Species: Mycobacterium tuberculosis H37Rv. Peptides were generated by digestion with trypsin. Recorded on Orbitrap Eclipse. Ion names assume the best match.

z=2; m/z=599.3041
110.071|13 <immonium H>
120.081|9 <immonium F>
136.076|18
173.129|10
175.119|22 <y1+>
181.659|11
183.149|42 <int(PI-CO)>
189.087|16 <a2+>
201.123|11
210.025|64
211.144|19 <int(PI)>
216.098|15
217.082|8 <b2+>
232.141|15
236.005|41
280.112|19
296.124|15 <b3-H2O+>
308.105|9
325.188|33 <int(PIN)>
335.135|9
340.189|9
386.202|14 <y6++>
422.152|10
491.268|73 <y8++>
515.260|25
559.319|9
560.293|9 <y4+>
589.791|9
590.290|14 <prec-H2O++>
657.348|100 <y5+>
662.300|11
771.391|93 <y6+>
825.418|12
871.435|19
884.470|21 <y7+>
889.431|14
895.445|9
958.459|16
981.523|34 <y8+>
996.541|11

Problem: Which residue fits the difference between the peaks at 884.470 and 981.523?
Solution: The gap amounts to 97.053; the matching residue is proline (P) at residue mass 97.053.

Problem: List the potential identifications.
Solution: DTPINPFHTR
Confidence: confident, 99%

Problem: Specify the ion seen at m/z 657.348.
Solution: At m/z 657.348 the ion is y5+, which denotes the last 5 residues (PFHTR), charge 1+.

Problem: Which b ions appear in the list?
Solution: b2.

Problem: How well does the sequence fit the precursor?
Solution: theoretical_mz=599.3042; error=-0.1 ppm.